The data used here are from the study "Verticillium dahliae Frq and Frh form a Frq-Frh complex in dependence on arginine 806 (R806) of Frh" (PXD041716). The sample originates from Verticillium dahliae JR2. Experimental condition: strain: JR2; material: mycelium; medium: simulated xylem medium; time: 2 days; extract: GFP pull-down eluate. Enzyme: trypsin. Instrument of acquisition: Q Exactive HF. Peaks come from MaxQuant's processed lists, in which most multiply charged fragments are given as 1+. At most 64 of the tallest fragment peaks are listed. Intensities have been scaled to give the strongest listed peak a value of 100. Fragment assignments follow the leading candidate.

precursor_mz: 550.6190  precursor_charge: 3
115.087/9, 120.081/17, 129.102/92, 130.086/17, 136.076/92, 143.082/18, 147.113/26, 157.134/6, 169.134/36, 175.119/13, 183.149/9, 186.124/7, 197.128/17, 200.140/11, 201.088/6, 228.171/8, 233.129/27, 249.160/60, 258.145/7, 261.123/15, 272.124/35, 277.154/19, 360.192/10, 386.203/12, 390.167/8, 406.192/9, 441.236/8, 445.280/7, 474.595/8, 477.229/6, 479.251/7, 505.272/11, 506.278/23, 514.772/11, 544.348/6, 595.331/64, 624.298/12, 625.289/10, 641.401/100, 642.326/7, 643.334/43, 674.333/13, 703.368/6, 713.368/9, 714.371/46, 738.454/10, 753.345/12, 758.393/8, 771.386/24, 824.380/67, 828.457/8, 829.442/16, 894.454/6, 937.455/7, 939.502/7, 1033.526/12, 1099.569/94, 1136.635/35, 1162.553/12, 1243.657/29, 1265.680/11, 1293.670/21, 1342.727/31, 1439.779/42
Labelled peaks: 175.12 y1 +R | 595.33 y5 | 758.39 y6 +Y | 829.44 y7 +A | 1033.53 y9 +GF | 1162.55 y10 +E | 228.17 b2 +KV | 120.08 imm. F | 136.08 imm. Y
Best hit: KVPYEGFAYPHVSR (0.99)
Elemental formula: C78H112N20O20
Theoretical neutral mass: 1648.8362 Da
Precursor error: -0.6 ppm
Measured neutral mass: 1648.835 Da
Stretches of unproven order: K1-V2, P3-Y4, G6-F7, P10-S13